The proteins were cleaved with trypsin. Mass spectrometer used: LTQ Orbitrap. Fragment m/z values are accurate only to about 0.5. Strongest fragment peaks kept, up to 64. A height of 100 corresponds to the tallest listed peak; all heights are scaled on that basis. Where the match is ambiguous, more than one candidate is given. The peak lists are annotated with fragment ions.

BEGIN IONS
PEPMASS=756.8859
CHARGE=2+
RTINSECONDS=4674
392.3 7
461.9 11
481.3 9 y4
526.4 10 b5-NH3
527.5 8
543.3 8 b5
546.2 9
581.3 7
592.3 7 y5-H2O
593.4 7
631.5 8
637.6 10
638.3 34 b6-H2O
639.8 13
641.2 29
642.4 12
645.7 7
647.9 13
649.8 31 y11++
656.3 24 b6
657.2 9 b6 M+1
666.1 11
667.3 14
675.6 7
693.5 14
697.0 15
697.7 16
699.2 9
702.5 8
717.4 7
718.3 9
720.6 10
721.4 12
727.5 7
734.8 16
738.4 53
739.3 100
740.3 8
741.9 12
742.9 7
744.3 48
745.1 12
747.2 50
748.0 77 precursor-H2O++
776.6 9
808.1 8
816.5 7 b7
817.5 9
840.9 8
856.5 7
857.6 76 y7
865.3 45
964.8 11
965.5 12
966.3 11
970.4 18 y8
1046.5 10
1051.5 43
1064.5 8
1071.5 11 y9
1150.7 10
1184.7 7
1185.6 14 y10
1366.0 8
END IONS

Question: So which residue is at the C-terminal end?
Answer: K, that is, lysine.

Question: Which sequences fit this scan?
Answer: DVINTIC[Carbamidomethyl]SENTLK[Label:13C(6)] - 99%

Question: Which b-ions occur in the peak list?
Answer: b5, b6 and b7.

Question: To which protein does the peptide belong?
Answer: Mitogen-activated protein kinase HOG1 (HOG1, P32485), residues 239 to 251.

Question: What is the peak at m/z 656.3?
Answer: m/z 656.3, ion b6, the first 6 residues (DVINTI), charge 1+.

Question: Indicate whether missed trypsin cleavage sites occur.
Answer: None were missed.